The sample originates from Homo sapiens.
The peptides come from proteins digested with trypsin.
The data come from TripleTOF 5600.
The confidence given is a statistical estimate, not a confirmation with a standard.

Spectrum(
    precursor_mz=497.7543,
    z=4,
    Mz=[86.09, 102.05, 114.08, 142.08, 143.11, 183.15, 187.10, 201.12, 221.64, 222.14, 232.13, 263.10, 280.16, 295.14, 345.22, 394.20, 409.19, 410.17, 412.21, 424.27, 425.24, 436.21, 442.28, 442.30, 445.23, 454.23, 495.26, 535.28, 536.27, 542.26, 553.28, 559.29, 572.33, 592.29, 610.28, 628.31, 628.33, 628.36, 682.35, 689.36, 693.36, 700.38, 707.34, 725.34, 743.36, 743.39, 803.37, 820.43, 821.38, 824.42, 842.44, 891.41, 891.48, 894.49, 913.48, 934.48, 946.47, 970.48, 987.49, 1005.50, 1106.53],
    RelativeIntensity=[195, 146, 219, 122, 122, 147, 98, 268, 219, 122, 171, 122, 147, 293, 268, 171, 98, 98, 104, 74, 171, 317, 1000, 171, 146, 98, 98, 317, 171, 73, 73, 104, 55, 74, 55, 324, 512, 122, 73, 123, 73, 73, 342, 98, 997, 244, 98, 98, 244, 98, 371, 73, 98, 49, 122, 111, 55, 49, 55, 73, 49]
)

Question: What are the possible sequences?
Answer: (+42.01)-VNPTVFFDIAVDGEPLGR
Estimated probability: 0.99
Runners-up: nothing close

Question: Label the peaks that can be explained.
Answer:
mz,ion
442.28,y(4)
743.36,y(7)
628.33,y(6)
842.44,y(8)
707.34,internal-PTVFFD
436.21,b(4)-18
535.28,b(5)-18
345.22,y(3)
221.64,y(4)^2
86.09,Imm-L/I
425.24,y(4)-17
536.27,b(5)-17
142.08,b(1)
263.10,internal-FD
913.48,y(9)
410.17,internal-FFD
454.23,b(4)
495.26,internal-TVFF
824.42,y(8)-18
424.27,y(4)-18
682.35,b(6)-18
700.38,b(6)

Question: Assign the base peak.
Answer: The signal at m/z 442.28 is annotated y(4): the last 4 residues (PLGR), charge 1+.